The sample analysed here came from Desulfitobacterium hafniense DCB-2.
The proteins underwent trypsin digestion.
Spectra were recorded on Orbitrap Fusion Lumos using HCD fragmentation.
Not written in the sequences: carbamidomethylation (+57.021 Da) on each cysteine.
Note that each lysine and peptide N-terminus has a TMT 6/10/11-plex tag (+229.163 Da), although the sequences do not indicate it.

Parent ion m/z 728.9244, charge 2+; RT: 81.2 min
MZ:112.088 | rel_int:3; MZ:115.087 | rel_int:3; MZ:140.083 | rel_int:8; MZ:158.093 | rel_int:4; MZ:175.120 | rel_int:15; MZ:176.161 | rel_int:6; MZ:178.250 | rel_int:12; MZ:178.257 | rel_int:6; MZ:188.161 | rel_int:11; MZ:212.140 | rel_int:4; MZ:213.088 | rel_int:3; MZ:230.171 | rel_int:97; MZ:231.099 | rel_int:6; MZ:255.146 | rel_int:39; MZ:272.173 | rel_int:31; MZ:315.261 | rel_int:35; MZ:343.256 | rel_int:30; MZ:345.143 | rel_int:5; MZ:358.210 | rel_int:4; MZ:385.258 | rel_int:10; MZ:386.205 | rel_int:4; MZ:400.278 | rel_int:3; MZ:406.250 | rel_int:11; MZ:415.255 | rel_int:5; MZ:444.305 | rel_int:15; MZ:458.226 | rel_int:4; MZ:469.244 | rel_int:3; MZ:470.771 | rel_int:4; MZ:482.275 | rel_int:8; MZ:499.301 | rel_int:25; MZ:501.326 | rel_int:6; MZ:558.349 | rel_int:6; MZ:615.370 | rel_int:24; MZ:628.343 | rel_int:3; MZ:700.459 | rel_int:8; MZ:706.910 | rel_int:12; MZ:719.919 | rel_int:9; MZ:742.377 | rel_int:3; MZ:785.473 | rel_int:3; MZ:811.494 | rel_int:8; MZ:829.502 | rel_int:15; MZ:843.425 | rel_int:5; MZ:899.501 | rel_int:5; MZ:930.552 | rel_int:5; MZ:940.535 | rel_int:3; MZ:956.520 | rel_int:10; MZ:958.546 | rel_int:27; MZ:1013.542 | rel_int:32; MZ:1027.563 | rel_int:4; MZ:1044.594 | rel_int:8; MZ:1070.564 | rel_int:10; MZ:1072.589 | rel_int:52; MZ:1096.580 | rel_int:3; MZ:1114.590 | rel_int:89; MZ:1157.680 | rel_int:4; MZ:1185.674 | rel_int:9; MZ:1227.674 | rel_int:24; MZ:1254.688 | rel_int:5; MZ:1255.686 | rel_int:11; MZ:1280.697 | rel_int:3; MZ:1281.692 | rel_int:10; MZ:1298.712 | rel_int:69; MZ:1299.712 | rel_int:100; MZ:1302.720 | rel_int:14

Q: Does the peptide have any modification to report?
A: Negative.

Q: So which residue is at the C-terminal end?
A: Arginine, R.

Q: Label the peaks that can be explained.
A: y1 (175.120); y2 (272.173); y3 (385.258); y4 (499.301); y5 (628.343); y8 (899.501); y9 (956.520); y10 (1013.542); y11 (1114.590); b1 (343.256); b2 (444.305); b3 (501.326); b4 (558.349); b5 (615.370); b7 (829.502); b8 (958.546); b9 (1072.589); b10 (1185.674); y1-NH3 (158.093); y2-NH3 (255.146); y4-NH3 (482.275); y11-H2O (1096.580); b7-H2O (811.494); b8-H2O (940.535); a1 (315.261); a8 (930.552); a9 (1044.594); a10 (1157.680); precursor-H2O 2+ (719.919); int. TE-H2O (213.088); int. TE (231.099); int. TEN (345.143); int. LTEN (458.226); imm R-NH3 (112.088); whole tag (230.171)

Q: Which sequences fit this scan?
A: ITGGGLTENIPR - 99%

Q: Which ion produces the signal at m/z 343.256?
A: m/z 343.256 is due to b1, that is, the first residue (I), charge 1+.